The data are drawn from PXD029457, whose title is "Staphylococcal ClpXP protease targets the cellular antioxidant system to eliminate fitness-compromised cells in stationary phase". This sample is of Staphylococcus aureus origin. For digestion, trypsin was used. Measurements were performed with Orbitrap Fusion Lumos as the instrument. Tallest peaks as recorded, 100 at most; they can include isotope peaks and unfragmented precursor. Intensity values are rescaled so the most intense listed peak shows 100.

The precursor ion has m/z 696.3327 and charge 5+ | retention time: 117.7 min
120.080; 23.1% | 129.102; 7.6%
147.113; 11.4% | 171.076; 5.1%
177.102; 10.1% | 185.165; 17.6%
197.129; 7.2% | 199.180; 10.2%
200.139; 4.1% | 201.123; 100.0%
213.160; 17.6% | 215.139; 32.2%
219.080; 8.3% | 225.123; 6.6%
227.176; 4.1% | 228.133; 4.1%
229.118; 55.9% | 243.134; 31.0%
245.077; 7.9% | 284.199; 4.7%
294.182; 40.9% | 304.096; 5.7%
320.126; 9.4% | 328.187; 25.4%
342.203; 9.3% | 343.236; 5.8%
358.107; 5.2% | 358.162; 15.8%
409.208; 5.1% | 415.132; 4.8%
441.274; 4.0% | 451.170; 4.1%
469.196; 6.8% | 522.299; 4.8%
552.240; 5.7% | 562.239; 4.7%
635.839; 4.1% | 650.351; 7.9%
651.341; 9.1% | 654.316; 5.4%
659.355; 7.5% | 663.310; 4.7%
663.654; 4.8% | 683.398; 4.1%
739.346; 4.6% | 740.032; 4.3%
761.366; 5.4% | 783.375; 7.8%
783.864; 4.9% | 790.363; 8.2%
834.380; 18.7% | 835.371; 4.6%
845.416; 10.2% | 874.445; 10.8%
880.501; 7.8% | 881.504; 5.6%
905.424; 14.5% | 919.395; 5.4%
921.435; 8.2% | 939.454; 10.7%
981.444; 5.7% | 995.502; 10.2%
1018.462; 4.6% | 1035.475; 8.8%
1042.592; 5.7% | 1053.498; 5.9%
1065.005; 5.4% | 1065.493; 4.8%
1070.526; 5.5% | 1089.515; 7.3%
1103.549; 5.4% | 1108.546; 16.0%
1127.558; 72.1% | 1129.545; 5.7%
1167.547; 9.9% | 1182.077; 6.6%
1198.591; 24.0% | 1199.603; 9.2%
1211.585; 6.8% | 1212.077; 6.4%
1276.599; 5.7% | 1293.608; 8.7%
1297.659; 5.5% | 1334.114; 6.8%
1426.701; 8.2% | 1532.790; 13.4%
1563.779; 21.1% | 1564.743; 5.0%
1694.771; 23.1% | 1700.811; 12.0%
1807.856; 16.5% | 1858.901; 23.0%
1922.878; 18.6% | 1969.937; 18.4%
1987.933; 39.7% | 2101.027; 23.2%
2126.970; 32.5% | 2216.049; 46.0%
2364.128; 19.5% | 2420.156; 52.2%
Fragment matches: 147.113 is y1, 294.182 is y2, 409.208 is y3, 522.299 is y4, 651.341 is y5, 845.416 is y6, 1127.558 is y9, 1198.591 is y10, 1297.659 is y11, 1426.701 is y12, 1563.779 is y13, 1700.811 is y14, 1858.901 is y16, 1987.933 is y17, 663.310 is y17(3+), 2101.027 is y18, 2216.049 is y19, 1108.546 is y19(2+), 739.346 is y19(3+), 1182.077 is y20(2+), 2420.156 is y21, 229.118 is b2, 328.187 is b3, 441.274 is b4, 683.398 is b6, 129.102 is y1-H2O, 921.435 is y16-NH3(2+), 1969.937 is y17-H2O, 201.123 is a2, 185.165 is int(IV-CO), 213.160 is int(IV), 215.139 is int(LE-CO), 225.123 is int(LE-H2O), 243.134 is int(LE), 245.077 is int(ED), 304.096 is int(DMG), 320.126 is int(GFD), 342.203 is int(VLE), 358.162 is int(LED), 552.240 is int(H[+57.0215]EID), 120.080 is F immonium, 1199.603 is y10 13C
Proposed peptide: DIVLELEDMGFDIEASHHEVAPGQH[+57.0215]EIDFK (prob. 85%); or something else (prob. 15%)
Formula: C153H229N39O52S
Theoretical neutral mass: 3476.6195 Da
Precursor error: +2.2 ppm
Cleavages seen: 22 of 29
Observed mass: 3476.627 Da